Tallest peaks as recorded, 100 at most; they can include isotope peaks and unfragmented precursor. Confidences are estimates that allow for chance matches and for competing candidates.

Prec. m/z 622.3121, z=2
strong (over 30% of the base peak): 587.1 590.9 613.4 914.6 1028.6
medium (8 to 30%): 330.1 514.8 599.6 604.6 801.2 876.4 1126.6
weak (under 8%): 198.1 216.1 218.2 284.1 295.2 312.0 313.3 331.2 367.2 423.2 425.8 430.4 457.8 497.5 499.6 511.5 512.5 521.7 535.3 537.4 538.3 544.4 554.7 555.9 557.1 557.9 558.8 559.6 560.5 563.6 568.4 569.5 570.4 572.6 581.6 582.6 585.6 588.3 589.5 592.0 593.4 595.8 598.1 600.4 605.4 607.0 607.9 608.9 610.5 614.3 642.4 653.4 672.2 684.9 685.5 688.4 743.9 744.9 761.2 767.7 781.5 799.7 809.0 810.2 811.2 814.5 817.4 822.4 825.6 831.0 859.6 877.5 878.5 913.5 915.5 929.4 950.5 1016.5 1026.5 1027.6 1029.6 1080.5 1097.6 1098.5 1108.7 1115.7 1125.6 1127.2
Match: [Carbamidomethyl]-ASNPEEEVIAK (prob. 80%)
Assigned peaks: 198.1: b_2-H2O; 216.1: b_2; 218.2: y_2; 330.1: b_3; 430.4: y_4; 514.8: y_9 2+; 613.4: prec-H2O 2+; 688.4: y_6; 913.5: b_8; 914.6: y_8; 915.5: y_8 isotope; 1026.5: b_9; 1027.6: b_9 isotope; 1028.6: y_9; 1029.6: y_9 isotope; 1080.5: b_10-NH3; 1115.7: y_10

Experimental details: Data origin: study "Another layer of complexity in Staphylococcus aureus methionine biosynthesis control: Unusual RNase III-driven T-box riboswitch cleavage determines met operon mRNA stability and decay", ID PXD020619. In terms of species, the sample is from Staphylococcus aureus subsp. aureus str. Newman. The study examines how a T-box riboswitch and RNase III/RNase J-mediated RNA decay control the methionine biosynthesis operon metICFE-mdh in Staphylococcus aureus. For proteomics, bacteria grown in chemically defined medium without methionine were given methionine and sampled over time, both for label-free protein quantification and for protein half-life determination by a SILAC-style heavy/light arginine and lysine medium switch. Conditions of this sample: strain: Newman; material: cells; medium: chemically defined medium without methionine; treatment: methionine addition after methionine deprivation; dose: 10 mM methionine; time: 240 min after methionine addition; method: Orbitrap Elite, label-free. Enzyme used for proteolysis: trypsin. Fragmentation method: CID. Fragment m/z values are accurate only to about 0.5.